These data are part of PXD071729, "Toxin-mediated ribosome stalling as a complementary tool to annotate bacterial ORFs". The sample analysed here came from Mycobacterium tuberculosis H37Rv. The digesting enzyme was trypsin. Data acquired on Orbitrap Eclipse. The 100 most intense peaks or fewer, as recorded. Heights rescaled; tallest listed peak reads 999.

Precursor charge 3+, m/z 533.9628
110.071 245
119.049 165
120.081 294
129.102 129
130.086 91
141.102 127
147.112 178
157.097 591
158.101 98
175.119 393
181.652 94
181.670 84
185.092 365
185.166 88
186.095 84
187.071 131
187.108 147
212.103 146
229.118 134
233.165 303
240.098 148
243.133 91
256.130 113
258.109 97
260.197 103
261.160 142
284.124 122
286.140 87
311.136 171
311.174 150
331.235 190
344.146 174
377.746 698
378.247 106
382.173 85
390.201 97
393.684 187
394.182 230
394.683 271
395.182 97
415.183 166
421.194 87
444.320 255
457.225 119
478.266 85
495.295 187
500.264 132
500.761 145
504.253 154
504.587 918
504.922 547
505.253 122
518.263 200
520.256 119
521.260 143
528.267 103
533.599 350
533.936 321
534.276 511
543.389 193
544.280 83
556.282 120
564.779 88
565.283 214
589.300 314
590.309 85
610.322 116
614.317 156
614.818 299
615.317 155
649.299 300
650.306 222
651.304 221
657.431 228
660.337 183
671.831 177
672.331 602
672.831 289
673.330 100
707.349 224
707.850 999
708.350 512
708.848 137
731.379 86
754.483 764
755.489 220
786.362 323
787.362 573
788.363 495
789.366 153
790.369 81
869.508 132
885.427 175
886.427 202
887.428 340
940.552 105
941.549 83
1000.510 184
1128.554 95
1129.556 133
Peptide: FIEQAAADPNVLAIK
P(correct): 0.99
Runners-up: -
Calculated mass: 1598.8668 Da; Bonds covered: 13 of 14; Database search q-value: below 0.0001; Protein: Polyphosphate kinase (ppk, P9WHV9); Protein positions: 412-426; Organism: Mycobacterium tuberculosis; Precursor neutral mass: 1598.867 Da
Interpreted peaks:
mz,ion
120.08,imm(F)
129.10,y1-H2O
130.09,y1-NH3
147.11,y1
233.17,a2
258.11,internal AAD
260.20,y2
261.16,b2
284.12,internal ADP
311.17,internal PNV
331.24,y3
377.75,y7²⁺
378.25,y7²⁺ M+1
390.20,b3
444.32,y4
495.30,internal PNVLA
518.26,b4
543.39,y5
589.30,b5
657.43,y6
660.34,b6
731.38,b7
754.48,y7
755.49,y7 M+1
869.51,y8
940.55,y9
941.55,y9 M+1
Looks chimeric with: SPADVELVHEVMDR (3+), giving y1 175.12, b2 185.09, b3 256.13, y4 520.26, y5 649.30, y6 786.36, y7 885.43